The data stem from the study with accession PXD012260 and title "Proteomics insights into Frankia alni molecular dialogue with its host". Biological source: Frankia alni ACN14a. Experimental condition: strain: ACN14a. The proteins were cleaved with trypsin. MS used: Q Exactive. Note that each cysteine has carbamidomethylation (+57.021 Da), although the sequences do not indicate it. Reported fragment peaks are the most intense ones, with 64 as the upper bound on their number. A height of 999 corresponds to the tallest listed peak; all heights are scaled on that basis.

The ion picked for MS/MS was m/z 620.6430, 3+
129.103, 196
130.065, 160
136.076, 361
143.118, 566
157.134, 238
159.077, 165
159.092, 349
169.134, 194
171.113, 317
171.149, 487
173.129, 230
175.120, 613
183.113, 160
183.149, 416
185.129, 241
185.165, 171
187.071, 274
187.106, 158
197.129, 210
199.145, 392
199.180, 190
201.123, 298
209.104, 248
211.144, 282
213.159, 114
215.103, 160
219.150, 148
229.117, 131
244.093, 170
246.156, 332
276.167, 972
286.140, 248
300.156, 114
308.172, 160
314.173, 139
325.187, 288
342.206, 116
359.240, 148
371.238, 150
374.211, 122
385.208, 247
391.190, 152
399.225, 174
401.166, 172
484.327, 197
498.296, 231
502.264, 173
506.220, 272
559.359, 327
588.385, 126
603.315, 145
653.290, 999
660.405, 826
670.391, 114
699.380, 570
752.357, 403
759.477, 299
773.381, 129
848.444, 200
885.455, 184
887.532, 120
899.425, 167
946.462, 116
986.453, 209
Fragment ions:
  136.076 imm. Y
  143.118 a2
  171.113 b2
  175.120 y1
  276.167 y2
  391.190 y3
  502.264 internal-PIYQ
  506.220 y4
  603.315 internal-PIYQT
  653.290 y5
  752.357 y6
  899.425 y7
  986.453 y8
Ranked matches:
#1 AVPIYQTTSFVFDDTR, 0.99
Modified residues: none
Molecular formula: C85H126N20O27
Calculated monoisotopic mass: 1858.9101 Da
Intensity explained: 32%
Bonds covered: 9 of 15
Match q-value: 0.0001
From protein: O-acetylhomoserine sulfhydrylase (metY, Q0RGA5)
Protein positions: 29-44
Protein's organism: Frankia alni
Neutral mass: 1858.907 Da